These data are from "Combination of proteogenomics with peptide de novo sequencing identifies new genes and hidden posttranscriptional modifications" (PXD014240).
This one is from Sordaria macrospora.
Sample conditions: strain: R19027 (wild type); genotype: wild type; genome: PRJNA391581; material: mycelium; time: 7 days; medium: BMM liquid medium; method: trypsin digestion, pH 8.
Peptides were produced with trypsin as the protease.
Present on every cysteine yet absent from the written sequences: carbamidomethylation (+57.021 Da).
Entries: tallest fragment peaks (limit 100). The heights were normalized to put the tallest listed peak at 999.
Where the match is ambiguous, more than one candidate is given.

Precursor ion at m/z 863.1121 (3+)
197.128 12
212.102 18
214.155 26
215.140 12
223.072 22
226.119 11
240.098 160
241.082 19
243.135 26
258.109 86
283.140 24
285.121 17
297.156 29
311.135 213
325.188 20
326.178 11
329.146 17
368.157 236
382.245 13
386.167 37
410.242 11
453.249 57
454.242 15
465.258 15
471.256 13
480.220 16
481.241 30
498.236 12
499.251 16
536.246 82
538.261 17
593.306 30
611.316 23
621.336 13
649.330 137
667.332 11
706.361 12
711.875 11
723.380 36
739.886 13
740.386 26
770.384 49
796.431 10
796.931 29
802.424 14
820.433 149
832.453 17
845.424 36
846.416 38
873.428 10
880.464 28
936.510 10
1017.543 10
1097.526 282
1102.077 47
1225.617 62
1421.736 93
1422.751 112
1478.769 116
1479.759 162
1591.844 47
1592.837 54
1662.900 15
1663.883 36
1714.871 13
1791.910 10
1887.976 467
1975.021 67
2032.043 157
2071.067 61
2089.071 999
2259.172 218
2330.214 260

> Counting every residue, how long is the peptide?
Its length is 26 residues.

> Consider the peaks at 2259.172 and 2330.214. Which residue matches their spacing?
The step is 71.042; alanine (A) has residue mass 71.037 and matches it.

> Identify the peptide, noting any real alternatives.
EQAGIGGSPGAALGPVKPTEGLYFDR - 0.99

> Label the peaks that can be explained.
internal-PV 197.128, internal-PGA 226.119, b2-H2O 240.098, b2-NH3 241.082, b2 258.109, internal-PGAA 297.156, b3-H2O 311.135, b3 329.146, b4-H2O 368.157, internal-GPVK 382.245, b4 386.167, internal-PGAAL 410.242, a5 471.256, b5-H2O 481.241, b5 499.251, b6-H2O 538.261, y13(2+) 739.886, y6 770.384, y14(2+) 796.431, y9 1097.526, y10 1225.617, y12 1421.736, y12 M+1 1422.751, y13 1478.769, y14 1591.844, y14 M+1 1592.837, y15 1662.900, y18 1887.976, y19 1975.021, y20 2032.043, y21-H2O 2071.067, y21 2089.071, y23 2259.172, y24 2330.214